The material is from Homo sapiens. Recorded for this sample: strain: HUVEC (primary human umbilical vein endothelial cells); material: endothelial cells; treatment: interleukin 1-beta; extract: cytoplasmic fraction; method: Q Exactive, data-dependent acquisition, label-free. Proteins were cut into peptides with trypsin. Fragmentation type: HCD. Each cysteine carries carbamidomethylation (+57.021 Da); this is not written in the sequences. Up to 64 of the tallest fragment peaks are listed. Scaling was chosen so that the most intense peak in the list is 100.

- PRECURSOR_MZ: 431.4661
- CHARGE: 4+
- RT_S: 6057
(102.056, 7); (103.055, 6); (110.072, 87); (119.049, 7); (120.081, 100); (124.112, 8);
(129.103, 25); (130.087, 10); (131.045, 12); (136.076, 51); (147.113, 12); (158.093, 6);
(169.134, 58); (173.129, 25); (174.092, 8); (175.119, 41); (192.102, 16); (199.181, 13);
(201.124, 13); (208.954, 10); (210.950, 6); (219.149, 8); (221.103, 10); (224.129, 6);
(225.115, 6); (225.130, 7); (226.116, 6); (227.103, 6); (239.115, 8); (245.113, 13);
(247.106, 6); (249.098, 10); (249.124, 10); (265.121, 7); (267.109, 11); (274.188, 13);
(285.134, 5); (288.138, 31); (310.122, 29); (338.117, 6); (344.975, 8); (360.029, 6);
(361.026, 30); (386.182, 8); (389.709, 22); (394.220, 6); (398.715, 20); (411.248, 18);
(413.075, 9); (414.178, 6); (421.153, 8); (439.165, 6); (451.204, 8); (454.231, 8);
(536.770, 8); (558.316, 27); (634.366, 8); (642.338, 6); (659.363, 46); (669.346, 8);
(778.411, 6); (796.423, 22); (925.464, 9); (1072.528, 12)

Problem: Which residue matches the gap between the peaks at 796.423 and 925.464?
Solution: The gap equals 129.041 and corresponds to glutamate (E), which has a residue mass of 129.043.

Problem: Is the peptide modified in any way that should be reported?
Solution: Yes, the peptide carries carbamylation on the N-terminus.

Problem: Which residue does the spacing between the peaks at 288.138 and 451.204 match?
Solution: The gap equals 163.066 and corresponds to tyrosine (Y), which has a residue mass of 163.063.

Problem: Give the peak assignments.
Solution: y1 (175.119); y2 (274.188); y3 (411.248); y4 (558.316); y5 (659.363); y6 (796.423); y6++ (398.715); y7 (925.464); y8 (1072.528); y8++ (536.770); b2 (288.138); b3 (451.204); y1-NH3 (158.093); y3-NH3 (394.220); y5-NH3 (642.338); y6-H2O (778.411); y6-H2O++ (389.709); y7-H2O++ (454.231); a1 (129.103); int(TV-CO) (173.129); int(TV) (201.124); int(HT-H2O) (221.103); int(HT) (239.115); int(EH-H2O) (249.098); int(TF) (249.124); int(YT) (265.121); int(EH) (267.109); int(FH) (285.134); int(HTF) (386.182); int(FEH) (414.178); imm. E (102.056); imm. H (110.072); imm. F (120.081); imm. Y (136.076)

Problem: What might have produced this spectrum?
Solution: [+43.0058]-IMYTVFEHTFHVR
Posterior probability: 99%

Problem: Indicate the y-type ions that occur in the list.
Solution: y1, y2, y3, y4, y5, y6, y7 and y8.

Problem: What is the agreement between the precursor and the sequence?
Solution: The mass error is +0.3 ppm, as the calculated m/z is 431.4660.